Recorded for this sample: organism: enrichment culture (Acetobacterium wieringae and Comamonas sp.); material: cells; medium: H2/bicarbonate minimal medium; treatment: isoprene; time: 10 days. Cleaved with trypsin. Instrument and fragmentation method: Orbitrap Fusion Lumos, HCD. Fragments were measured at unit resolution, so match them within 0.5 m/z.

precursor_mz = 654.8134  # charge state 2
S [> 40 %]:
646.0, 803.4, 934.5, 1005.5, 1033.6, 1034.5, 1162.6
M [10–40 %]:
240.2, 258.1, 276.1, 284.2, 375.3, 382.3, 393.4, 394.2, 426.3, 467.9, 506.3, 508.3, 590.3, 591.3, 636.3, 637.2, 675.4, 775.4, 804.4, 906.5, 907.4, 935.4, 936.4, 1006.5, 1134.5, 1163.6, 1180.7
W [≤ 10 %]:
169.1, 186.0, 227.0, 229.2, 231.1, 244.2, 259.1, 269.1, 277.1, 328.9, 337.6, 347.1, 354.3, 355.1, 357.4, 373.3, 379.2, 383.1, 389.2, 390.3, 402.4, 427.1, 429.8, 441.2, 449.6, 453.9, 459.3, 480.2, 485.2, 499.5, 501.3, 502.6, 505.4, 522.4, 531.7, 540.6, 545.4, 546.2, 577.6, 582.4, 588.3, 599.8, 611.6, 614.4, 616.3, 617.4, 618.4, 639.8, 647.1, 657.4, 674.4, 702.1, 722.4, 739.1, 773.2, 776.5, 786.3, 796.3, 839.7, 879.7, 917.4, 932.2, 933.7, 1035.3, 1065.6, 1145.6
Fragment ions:
| m/z | ion |
|---|---|
| 276.1 | y2 |
| 375.3 | y3 |
| 506.3 | y4 |
| 1065.6 | y9 |
| 244.2 | b2 |
| 373.3 | b3 |
| 501.3 | b4 |
| 588.3 | b5 |
| 675.4 | b6 |
| 803.4 | b7 |
| 402.4 | b7++ |
| 934.5 | b8 |
| 467.9 | b8++ |
| 1033.6 | b9 |
| 1162.6 | b10 |
| 357.4 | y3-H2O |
| 616.3 | y5-H2O |
| 355.1 | b3-H2O |
| 657.4 | b6-H2O |
| 917.4 | b8-NH3 |
| 1145.6 | b10-NH3 |
| 775.4 | a7 |
| 906.5 | a8 |
| 646.0 | precursor-H2O++ |
| 804.4 | b7 13C |
| 935.4 | b8 13C |
| 1034.5 | b9 13C |
| 1163.6 | b10 13C |
Sequences that fit:
1) SREQSSQMVEK: 99%
Modifications: none
Elemental formula: C51H89N17O21S
Precursor error: -1.3 ppm
Share of listed intensity explained: 51%
Cleavages seen: 9 of 10
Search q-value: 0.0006